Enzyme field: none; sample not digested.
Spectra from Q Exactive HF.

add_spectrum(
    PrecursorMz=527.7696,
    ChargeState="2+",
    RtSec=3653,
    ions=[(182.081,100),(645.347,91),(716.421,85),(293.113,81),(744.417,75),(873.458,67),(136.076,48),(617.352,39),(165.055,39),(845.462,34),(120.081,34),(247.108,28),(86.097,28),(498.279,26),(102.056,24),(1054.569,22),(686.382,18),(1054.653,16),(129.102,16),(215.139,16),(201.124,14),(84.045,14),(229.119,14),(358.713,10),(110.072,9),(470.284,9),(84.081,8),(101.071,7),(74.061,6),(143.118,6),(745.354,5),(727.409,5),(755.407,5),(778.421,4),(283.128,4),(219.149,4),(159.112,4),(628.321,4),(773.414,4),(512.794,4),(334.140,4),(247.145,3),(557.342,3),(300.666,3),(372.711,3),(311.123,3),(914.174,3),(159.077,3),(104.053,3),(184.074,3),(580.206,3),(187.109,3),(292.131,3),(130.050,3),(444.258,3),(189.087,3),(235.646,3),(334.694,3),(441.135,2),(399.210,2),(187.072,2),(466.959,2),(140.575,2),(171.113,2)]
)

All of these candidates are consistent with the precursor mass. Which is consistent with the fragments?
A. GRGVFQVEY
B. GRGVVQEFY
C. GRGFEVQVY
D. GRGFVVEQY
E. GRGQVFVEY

Chosen: E (GRGQVFVEY). Ion types: b and y; matched: 6 for A, 2 for B, 2 for C, 2 for D and 8 for E.

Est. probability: 99%
Fragment assignments: y1 at 182.081 | b6 at 645.347 | a7 at 716.421 | y2-H2O at 293.113 | b7 at 744.417 | b8 at 873.458 | imm Y at 136.076 | a6 at 617.352 | a8 at 845.462 | imm F at 120.081 | b5 at 498.279 | imm E at 102.056 | VE-CO internal at 201.124 | imm E-H2O at 84.045 | VE internal at 229.119 | a5 at 470.284 | imm Q at 101.071 | VF-CO internal at 219.149 | b6-NH3 at 628.321 | VF internal at 247.145 | b7++ at 372.711 | y2 at 311.123 | b4 at 399.210